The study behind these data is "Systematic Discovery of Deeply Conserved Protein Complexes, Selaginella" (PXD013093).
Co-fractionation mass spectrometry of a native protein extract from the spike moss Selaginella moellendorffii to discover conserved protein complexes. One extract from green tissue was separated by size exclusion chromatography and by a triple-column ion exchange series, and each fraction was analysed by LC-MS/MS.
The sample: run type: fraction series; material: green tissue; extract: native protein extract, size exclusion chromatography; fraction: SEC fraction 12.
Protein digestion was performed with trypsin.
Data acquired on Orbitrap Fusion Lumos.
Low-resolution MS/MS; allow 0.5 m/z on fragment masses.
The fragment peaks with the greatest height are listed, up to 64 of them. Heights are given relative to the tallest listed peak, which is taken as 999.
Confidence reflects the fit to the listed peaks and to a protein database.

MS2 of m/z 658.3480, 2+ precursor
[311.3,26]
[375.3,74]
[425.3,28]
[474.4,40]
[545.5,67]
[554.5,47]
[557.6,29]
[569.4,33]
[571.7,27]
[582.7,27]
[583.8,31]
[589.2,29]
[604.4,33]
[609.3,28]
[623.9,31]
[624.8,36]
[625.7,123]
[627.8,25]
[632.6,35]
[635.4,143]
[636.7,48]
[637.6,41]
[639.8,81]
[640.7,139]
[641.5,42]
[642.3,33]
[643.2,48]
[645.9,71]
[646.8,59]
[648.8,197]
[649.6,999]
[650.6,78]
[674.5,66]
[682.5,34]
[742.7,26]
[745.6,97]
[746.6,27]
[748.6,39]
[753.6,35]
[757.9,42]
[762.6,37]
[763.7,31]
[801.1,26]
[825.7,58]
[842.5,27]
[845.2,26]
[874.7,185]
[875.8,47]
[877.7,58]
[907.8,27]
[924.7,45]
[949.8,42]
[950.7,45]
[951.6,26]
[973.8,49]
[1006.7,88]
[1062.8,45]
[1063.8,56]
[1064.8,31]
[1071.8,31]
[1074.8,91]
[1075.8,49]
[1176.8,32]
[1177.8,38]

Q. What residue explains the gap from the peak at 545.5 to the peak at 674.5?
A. Gap: 129.0 | Match: glutamate (E) | Residue mass: 129.0

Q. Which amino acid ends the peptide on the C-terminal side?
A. That is arginine (R).

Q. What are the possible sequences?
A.
1) QLTVEAEAVAER (firm)

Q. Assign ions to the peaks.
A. p-18^2+ (649.6), y8 (874.7), y7 (745.6), y10 (1074.8), y3 (375.3), y5 (545.5), y6 (674.5), y10 isotope (1075.8), b5-17 (554.5), y8 isotope (875.8), b9-17 (924.7), y4 (474.4), b7-18 (753.6), b8 (842.5), y7 isotope (746.6)